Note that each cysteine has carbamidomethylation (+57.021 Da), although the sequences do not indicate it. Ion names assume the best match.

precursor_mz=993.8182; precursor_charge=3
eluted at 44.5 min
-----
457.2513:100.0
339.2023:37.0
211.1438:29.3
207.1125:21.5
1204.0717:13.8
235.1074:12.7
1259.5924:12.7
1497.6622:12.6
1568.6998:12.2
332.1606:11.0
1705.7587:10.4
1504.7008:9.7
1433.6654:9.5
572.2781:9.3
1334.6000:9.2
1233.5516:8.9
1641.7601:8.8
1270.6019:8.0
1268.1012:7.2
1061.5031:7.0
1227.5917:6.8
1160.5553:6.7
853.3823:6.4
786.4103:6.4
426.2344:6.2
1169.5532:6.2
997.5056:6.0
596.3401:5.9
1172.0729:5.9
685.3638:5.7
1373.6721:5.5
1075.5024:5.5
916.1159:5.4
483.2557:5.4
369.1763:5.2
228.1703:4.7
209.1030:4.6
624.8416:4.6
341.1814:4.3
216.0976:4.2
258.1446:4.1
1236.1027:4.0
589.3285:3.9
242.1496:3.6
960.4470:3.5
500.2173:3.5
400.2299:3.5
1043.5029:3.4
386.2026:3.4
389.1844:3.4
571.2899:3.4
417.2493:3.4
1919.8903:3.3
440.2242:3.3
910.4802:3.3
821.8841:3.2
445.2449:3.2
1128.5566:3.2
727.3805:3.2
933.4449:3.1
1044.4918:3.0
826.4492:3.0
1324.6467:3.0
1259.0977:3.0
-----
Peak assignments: 207.1125 a2, 209.1030 internal HA, 211.1438 internal PI, 216.0976 internal QS, 235.1074 b2, 242.1496 internal IQ, 258.1446 internal SGI, 332.1606 b3, 339.2023 internal PIQ, 386.2026 internal IQSG, 389.1844 internal SGIM, 400.2299 y3, 417.2493 a4, 426.2344 internal PIQS, 440.2242 y4-NH3, 445.2449 b4, 457.2513 y4, 483.2557 internal PIQSG, 572.2781 y5, 596.3401 internal PIQSGI, 685.3638 y6, 786.4103 y7, 853.3823 y15++, 933.4449 y8, 960.4470 y17++, 997.5056 y9-CH4SO, 1043.5029 y19-CH4SO++, 1061.5031 y9, 1075.5024 y19++, 1128.5566 y21-CH4SO++, 1160.5553 y21++, 1169.5532 y11-CH4SO, 1172.0729 y22-CH4SO++, 1204.0717 y22++, 1233.5516 y11, 1236.1027 y23-CH4SO++, 1259.0977 y23-H2O++, 1259.5924 y23-NH3++, 1268.1012 y23++, 1270.6019 y12-CH4SO, 1324.6467 y24++, 1334.6000 y12, 1433.6654 y13-CH4SO, 1497.6622 y13, 1504.7008 y14-CH4SO, 1568.6998 y14, 1641.7601 y15-CH4SO, 1705.7587 y15, 1919.8903 y17
Sequences that fit:
#1 YAPIQSGIMVTIHAYTGDQM[+15.9949]TLDGPQR (confidence 99%)
Monoisotopic mass: 2978.4266 Da | Share of listed intensity explained: 88% | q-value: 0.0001 | Source protein: Glyceraldehyde-3-phosphate dehydrogenase (gap, C7GDN3) | Precursor neutral mass: 2978.433 Da

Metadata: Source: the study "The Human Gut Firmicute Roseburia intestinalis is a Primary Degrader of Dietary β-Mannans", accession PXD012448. The sample was prepared from Roseburia intestinalis L1-82. Experimental condition: strain: L1-82; genome: PRJNA30005; medium: YCFA with 0.5% glucose; time: mid-exponential phase. Cleavage enzyme: trypsin. Fragmentation was carried out by HCD, with Q Exactive as the instrument.